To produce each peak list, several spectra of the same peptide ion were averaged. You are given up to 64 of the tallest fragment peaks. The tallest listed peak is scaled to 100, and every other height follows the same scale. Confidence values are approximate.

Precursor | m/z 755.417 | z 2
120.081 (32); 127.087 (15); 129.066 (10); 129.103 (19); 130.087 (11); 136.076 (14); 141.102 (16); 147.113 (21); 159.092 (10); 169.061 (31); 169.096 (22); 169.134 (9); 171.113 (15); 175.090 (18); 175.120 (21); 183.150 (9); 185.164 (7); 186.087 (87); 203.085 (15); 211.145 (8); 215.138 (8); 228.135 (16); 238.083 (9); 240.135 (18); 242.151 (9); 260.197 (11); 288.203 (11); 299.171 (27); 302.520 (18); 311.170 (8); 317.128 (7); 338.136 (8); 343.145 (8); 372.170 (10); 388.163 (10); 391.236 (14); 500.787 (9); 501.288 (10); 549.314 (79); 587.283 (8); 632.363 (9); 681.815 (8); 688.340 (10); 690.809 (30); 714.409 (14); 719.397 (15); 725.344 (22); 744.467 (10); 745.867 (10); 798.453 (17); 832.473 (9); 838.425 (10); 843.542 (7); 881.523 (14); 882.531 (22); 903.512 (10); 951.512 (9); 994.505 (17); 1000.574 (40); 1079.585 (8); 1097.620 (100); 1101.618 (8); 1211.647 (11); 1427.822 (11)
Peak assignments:
* 129.103 = y1-H2O
* 130.087 = y1-NH3
* 141.102 = int. PA-CO
* 147.113 = y1
* 169.061 = b2-NH3
* 169.096 = int. PA
* 186.087 = b2
* 228.135 = int. LN
* 242.151 = int. QL
* 260.197 = y2
* 299.171 = b3
* 500.787 = y10(2+)
* 501.288 = y10(2+)+i
* 549.314 = y11(2+)
* 632.363 = y6
* 719.397 = y7
* 832.473 = y8
* 903.512 = y9
* 1000.574 = y10
* 1097.620 = y11
Best hit: GQLNPPALSGSDILK
How sure: 99%
Mods: none; Formula: C66H112N18O22; Theoretical neutral mass: 1508.8199 Da; Explained intensity: 50%; Residues the ladder does not order: G1-Q2, G10-I13

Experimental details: Material from Escherichia coli was analysed. Which fragmentation method? HCD.